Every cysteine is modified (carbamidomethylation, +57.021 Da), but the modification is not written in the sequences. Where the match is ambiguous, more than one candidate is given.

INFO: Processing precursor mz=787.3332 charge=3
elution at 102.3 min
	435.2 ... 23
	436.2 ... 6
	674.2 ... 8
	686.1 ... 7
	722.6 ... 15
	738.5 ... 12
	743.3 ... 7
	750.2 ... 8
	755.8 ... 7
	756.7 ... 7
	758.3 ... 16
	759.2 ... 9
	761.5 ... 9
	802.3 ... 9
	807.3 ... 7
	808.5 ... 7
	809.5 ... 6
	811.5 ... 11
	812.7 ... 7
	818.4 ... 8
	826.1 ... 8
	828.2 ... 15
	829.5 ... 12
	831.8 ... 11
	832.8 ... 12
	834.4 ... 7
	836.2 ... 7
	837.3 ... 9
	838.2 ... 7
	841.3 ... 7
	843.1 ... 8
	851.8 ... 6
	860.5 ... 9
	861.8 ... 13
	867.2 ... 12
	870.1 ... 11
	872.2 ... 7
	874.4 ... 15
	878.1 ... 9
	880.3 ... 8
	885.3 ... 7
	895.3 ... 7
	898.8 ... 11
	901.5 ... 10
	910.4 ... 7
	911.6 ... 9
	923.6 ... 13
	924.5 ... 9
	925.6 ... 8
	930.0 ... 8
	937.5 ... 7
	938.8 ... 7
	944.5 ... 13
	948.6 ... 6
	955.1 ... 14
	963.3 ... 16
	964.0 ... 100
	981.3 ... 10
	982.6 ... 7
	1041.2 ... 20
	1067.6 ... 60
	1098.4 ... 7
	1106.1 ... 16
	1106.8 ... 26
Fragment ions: 435.2 y_4 | 828.2 b_8 | 1106.1 b_24²⁺ | 860.5 b_19-H2O²⁺ | 811.5 y_8 or b_8-NH3 | 436.2 y_4 iso1
Putative peptide: DAPEESKAPAGPPGMGGMGGMPGMM
Estimated probability: 90%
Mods: none; Molecular formula: C96H154N26O33S5; Theoretical neutral mass: 2358.9775 Da; Precursor error: +0.1 ppm; Share of listed intensity explained: 10%; Backbone bonds with an ion: 3 of 24; Protein match: Heat shock protein 60, mitochondrial (hsp60, Q09864); Organism: Schizosaccharomyces pombe

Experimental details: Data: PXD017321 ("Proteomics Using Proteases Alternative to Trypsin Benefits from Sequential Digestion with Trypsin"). The sample comes from Schizosaccharomyces pombe OY26. Conditions of this sample: strain: oy26; material: whole cell lysate; extract: in-gel digest with AspN. Enzyme: Asp-N. Measured on LTQ Orbitrap Elite (CID). Expect fragment mass errors of up to 0.5 m/z.